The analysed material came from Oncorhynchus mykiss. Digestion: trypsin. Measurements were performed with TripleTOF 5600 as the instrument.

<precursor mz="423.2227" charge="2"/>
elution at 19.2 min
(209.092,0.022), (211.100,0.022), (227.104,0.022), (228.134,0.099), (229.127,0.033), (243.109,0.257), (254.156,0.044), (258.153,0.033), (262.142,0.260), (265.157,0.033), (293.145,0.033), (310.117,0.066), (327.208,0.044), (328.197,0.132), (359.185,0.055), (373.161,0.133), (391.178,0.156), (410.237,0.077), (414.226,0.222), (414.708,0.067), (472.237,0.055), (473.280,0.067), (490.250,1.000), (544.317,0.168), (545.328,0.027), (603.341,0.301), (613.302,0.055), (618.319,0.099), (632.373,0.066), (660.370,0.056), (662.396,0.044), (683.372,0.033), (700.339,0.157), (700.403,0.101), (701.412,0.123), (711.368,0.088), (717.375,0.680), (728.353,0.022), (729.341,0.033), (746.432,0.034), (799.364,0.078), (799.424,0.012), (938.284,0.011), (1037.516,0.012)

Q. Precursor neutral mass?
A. It comes to 844.431 Da, via (m/z − 1.00728) × 2.

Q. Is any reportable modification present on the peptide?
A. No modification to report.

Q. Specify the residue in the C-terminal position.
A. It is lysine (K).

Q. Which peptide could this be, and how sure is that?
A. GANIVEDK (very strong)

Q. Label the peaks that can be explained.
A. {"490.250": "y4", "717.375": "y6", "603.341": "y5", "262.142": "y2", "243.109": "b3", "700.339": "y6-NH3", "391.178": "y3", "228.134": "internal NI", "414.708": "precursor-NH3++", "359.185": "y6++", "472.237": "y4-H2O"}

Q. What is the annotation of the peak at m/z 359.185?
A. m/z 359.185 is assigned as y6++, that is, the last 6 residues (NIVEDK), charge 2+.

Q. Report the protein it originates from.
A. Glutamate dehydrogenase 1, mitochondrial (A0A8C7TZS6), residues 63 to 70; number of other genes with the same peptide: 14.

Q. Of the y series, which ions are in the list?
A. y2, y3, y4, y5 and y6.

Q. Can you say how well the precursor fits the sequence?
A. The mass error is +2.1 ppm, as the calculated m/z is 423.2218.